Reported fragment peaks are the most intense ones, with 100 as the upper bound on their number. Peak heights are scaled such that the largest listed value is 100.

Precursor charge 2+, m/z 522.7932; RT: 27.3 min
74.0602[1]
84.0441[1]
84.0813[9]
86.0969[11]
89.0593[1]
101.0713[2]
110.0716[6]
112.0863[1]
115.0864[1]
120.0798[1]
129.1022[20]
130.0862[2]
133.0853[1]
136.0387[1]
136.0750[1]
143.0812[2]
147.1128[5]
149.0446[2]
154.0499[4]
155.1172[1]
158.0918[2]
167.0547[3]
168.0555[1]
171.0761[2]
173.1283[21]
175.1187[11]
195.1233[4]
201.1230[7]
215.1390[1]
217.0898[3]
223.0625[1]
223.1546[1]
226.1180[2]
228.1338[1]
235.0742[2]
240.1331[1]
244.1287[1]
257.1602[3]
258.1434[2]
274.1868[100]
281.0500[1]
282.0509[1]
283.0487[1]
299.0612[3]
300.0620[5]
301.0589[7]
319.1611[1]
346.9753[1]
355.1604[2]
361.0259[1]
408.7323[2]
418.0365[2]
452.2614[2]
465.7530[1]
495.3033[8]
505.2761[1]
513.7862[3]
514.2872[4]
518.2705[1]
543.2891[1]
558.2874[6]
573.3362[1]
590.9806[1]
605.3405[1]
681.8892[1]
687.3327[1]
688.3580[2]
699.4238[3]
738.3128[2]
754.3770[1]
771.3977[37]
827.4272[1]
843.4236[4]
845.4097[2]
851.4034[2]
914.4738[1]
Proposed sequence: LSGREIDVR (low); ISGREIDVR (low)
The sequence fits with Ile and with Leu.
Measured neutral mass: 1043.572 Da
Assignments under the best match: 84.0441 = imm E-18; 86.0969 = imm L/I; 112.0863 = imm R-17; 158.0918 = y1-17; 173.1283 = a2; 175.1187 = y1; 201.1230 = b2; 240.1331 = b3-18; 257.1602 = y2-17; 258.1434 = b3; 274.1868 = y2; 513.7862 = precursor-18(2+); 543.2891 = b5; 754.3770 = b7-17; 771.3977 = b7; 914.4738 = y8-17

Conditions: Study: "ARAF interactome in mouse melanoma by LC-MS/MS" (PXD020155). The sample under study is from Mus musculus. Experimental condition: strain: NRAS-mutated mouse melanoma cells; material: cultured melanoma cells; medium: HAM F-12 with 10% fetal bovine serum; extract: anti-ARAF immunoprecipitation, on-bead tryptic digest. Proteins were subjected to digestion with trypsin. Tandem mass spectra were obtained on Q Exactive HF-X by means of HCD fragmentation.